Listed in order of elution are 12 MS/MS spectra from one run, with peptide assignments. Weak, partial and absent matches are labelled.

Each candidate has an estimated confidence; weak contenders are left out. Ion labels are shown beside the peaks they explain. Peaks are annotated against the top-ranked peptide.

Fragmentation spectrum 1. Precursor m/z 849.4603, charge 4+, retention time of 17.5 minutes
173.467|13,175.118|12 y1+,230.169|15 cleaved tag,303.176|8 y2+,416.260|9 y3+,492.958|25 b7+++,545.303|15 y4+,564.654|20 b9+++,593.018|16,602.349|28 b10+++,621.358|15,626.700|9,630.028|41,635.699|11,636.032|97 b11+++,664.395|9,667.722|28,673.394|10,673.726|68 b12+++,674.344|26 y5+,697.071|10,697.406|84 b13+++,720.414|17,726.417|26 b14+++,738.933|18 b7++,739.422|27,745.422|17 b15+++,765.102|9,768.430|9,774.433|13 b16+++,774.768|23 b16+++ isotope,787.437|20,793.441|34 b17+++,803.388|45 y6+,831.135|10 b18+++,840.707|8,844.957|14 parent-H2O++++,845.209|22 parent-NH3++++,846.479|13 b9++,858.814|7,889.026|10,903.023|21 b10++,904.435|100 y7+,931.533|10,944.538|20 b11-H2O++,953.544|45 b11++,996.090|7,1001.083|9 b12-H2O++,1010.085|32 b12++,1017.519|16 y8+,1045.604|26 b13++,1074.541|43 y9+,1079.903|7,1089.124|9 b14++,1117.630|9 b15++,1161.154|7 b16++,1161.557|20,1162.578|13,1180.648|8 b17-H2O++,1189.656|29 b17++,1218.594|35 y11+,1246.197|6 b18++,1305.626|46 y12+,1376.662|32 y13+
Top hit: (tmt)-D(cam)K(tmt)STGK(tmt)DQSITIASGSGLTEEEIQR (confidence 0.35); alternatively (tmt)-DK(tmt)STGK(tmt)D(cam)QSITIASGSGLTEEEIQR (confidence 0.35)

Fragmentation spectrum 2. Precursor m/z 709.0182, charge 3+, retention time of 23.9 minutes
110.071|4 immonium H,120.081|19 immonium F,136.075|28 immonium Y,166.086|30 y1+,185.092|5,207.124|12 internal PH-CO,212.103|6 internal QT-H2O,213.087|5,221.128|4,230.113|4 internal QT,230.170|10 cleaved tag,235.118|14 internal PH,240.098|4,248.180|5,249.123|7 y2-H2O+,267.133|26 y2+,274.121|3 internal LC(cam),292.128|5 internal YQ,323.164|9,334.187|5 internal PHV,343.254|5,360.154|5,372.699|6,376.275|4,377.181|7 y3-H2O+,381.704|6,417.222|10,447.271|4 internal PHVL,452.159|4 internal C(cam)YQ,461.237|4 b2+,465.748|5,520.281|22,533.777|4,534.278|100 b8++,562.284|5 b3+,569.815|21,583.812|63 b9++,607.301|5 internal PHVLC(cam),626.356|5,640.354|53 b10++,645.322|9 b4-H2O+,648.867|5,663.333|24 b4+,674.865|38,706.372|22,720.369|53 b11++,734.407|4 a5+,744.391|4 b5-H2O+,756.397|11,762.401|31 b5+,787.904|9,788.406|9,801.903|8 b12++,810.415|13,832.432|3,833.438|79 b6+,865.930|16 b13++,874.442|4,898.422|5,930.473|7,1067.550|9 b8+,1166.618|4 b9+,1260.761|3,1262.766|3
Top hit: (tmt)-AC(cam)TTVAPHVLC(cam)YQQTF (confidence 0.99)

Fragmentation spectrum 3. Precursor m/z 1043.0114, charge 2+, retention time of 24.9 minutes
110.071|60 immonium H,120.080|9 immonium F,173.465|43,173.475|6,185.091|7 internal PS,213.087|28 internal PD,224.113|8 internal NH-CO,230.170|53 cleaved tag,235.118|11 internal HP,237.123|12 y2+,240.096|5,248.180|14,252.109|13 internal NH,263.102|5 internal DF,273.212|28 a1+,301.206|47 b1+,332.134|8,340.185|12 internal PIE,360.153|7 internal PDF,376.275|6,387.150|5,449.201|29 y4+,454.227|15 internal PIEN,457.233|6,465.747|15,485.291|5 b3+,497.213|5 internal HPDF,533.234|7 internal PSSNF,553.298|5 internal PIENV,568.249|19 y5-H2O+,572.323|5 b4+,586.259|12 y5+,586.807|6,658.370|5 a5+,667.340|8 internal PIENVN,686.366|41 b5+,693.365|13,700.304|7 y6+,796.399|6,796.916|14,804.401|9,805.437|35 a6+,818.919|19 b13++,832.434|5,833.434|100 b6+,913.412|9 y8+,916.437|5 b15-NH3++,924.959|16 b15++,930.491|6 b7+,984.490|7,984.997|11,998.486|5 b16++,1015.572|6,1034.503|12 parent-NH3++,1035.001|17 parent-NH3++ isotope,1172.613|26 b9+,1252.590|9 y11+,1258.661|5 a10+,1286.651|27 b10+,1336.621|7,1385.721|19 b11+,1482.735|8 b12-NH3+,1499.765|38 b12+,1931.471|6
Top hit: (tmt)-APSSNFPIENVNHPDFA (confidence 0.99)

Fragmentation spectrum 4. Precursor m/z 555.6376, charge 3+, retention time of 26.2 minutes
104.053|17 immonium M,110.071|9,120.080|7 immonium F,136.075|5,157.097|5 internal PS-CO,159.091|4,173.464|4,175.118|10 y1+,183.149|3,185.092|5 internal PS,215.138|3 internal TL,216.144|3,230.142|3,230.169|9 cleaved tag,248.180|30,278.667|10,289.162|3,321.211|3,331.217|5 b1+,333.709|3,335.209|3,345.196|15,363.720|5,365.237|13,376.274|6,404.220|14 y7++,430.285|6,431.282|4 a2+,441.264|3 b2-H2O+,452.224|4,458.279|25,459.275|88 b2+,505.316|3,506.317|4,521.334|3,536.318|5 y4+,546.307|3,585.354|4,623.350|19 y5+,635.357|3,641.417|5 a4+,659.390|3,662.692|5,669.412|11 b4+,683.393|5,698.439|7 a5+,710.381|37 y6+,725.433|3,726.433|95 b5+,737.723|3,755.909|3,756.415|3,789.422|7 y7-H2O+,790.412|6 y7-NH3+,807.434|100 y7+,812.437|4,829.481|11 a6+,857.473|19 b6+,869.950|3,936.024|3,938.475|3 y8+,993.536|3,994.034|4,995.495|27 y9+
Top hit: (tmt)-TQPLGMPSSFTLR at M+1 (confidence 0.99)

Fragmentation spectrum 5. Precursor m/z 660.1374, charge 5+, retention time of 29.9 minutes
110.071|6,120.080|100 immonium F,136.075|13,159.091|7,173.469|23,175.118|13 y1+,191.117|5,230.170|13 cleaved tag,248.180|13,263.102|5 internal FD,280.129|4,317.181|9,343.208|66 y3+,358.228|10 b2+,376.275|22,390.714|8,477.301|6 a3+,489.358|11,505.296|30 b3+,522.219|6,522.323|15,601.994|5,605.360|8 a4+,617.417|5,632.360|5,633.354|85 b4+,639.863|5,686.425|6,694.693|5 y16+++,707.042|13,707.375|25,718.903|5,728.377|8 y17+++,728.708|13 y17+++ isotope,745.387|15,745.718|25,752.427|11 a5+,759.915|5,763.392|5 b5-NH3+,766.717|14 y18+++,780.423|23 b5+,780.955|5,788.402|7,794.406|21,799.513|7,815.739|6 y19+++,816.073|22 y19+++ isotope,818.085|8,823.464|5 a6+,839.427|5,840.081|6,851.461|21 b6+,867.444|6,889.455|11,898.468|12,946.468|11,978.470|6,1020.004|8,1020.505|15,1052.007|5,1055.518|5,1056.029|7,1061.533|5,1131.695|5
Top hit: (tmt)-AGFQFAFDTVDREPM(ox)FATFGK(tmt)DPAR at M+1 (confidence 0.90)

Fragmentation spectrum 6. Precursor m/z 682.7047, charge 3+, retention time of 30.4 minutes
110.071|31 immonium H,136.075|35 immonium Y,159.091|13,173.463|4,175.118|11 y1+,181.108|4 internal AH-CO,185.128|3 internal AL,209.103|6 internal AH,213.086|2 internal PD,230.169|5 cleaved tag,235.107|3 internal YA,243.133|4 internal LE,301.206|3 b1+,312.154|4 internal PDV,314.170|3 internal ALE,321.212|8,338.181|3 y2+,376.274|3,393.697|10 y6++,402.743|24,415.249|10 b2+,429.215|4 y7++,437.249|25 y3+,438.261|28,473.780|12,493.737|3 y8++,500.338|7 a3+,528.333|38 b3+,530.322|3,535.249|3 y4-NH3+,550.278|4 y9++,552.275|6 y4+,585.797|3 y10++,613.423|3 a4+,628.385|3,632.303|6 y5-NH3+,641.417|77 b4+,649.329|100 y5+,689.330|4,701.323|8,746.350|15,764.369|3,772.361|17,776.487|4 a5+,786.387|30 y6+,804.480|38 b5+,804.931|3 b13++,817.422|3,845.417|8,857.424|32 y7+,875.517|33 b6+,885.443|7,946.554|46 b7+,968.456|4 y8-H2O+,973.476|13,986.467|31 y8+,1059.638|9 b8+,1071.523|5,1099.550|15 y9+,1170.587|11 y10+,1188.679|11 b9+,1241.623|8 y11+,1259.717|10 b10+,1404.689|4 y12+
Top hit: (tmt)-ANLLYAALEAHPDVYR at M+1 (confidence 0.99)

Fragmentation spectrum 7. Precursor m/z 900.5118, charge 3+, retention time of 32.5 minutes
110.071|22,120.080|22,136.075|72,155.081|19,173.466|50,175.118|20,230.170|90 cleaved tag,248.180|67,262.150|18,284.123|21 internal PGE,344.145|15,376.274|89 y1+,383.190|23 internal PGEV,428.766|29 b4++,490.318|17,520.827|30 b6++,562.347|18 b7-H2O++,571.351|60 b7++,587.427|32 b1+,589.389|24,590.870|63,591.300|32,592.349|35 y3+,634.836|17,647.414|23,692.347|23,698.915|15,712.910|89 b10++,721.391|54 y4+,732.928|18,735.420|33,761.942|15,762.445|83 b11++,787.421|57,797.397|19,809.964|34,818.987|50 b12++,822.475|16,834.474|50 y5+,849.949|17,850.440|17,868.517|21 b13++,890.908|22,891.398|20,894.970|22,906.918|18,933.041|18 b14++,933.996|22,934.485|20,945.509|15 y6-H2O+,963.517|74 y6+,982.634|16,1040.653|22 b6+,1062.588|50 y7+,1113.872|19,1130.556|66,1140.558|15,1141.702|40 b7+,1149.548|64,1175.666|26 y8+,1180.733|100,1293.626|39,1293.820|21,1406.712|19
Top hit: (tmt)-K(tmt)PGDAITPGEVLVEIETDK(tmt) at M+1 (confidence 0.90)

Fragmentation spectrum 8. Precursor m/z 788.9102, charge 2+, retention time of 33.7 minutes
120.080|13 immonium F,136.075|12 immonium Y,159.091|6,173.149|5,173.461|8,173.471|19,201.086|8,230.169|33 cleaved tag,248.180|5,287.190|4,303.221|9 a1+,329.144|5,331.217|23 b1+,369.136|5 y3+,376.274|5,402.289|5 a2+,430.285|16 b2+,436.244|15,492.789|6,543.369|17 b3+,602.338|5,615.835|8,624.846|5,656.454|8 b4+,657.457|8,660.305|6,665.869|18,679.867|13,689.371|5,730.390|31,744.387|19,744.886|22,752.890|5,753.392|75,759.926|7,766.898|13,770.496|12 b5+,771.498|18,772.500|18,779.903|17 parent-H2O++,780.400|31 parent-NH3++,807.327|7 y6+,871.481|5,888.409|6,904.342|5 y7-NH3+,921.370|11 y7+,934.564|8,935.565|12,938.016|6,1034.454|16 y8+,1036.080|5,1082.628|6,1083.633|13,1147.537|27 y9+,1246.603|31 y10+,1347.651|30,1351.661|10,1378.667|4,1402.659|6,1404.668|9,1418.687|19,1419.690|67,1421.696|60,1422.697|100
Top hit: (tmt)-TVLLNYFQQEA with a sodium ion in place of a proton (+21.982 Da); the site is not settled (confidence 0.90)

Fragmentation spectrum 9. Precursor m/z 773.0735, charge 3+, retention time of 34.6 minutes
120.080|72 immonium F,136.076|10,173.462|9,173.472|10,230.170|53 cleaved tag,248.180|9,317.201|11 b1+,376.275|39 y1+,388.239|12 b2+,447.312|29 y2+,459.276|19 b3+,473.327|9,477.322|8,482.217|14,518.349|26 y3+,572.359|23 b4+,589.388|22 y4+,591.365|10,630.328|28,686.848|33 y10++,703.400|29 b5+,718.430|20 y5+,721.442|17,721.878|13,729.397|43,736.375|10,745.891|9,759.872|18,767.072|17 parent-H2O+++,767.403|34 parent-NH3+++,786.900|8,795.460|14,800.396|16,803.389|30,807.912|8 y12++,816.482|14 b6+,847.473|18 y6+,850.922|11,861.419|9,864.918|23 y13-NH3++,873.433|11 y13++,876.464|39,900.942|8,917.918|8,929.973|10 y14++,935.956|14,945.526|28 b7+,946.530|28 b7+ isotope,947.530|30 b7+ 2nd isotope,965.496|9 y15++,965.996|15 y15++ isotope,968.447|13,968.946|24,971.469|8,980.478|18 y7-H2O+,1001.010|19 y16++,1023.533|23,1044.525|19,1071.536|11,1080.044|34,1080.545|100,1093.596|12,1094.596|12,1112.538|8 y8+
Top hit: (tmt)-SAALMLEFLNEEEAAAK(tmt) with a sodium ion in place of a proton (+21.982 Da); the site is not settled (confidence 0.90)

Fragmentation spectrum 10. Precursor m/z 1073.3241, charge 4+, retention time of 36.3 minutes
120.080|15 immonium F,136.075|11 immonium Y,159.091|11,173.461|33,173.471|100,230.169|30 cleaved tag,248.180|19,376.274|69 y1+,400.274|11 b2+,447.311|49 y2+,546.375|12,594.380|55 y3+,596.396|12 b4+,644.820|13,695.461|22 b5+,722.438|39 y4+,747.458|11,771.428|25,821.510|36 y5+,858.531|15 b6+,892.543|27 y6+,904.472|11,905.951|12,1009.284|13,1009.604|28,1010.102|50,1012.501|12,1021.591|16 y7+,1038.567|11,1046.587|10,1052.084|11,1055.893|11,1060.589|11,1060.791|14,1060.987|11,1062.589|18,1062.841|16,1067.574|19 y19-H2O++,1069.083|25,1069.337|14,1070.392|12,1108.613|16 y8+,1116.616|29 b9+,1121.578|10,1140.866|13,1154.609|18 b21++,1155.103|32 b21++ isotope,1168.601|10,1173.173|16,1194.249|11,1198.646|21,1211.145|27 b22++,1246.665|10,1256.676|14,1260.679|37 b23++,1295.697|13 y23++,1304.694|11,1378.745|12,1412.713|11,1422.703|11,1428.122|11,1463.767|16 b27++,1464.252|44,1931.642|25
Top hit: (tmt)-VAPVVYGSNPSQLASATEHGLLVSGFDLAASEAVQFAK(tmt) at M+1 (confidence 0.90)

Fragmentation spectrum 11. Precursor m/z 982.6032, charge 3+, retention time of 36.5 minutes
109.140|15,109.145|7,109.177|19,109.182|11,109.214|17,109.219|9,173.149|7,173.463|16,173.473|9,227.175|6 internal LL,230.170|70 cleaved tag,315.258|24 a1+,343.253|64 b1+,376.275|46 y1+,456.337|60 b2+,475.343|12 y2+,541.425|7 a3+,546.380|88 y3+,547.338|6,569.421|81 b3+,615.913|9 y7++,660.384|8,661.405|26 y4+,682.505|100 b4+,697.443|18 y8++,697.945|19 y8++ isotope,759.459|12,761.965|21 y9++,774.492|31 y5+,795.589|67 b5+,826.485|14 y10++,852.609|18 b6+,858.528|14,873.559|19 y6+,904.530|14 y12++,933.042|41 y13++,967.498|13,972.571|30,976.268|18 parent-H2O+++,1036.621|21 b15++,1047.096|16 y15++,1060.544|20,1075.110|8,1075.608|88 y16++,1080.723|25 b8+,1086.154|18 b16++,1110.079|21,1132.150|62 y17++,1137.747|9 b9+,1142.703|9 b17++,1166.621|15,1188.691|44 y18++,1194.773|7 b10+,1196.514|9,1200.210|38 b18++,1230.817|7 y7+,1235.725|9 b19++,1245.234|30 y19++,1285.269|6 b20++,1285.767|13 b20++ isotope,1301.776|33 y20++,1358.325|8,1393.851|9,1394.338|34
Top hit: (tmt)-ILLLLGEVGGVEEYK(tmt)VIDAVK(tmt) at M+1 (confidence 0.99)

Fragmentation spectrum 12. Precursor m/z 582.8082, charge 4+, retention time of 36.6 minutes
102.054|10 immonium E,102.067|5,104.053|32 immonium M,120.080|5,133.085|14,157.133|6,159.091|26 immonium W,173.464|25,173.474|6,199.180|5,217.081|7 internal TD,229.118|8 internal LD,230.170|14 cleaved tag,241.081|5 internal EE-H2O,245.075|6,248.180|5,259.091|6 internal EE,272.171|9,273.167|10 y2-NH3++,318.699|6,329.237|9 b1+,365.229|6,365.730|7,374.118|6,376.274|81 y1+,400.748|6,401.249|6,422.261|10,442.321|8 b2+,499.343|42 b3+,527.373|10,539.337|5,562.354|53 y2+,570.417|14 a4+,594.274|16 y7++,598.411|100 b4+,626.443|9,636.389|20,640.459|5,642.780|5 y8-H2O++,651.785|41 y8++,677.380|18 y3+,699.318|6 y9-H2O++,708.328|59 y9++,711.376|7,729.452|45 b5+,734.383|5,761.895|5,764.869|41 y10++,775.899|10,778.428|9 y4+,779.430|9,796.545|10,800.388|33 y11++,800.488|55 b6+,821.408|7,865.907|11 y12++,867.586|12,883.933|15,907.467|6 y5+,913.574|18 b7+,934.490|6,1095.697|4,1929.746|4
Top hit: (tmt)-VLGVMALLDEEETDWK(tmt) plus a sodium ion in place of a proton (+21.982 Da), site not determined (confidence 0.90)

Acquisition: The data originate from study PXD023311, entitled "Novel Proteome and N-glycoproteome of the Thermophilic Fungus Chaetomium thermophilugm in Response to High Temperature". The sample was obtained from Thermochaetoides thermophila. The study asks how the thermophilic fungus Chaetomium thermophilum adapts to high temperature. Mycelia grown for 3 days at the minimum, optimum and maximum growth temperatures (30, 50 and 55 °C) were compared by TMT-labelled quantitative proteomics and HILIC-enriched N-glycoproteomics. Experimental condition: strain: CGMCC 3.17990; material: mycelium; medium: CCM medium; time: 3 days growth; temperature: 30, 50 and 55 °C mixed in one TMT set; fraction: 13. The digest was prepared with trypsin. The instrument in this experiment was Q Exactive Plus; ions were fragmented by HCD.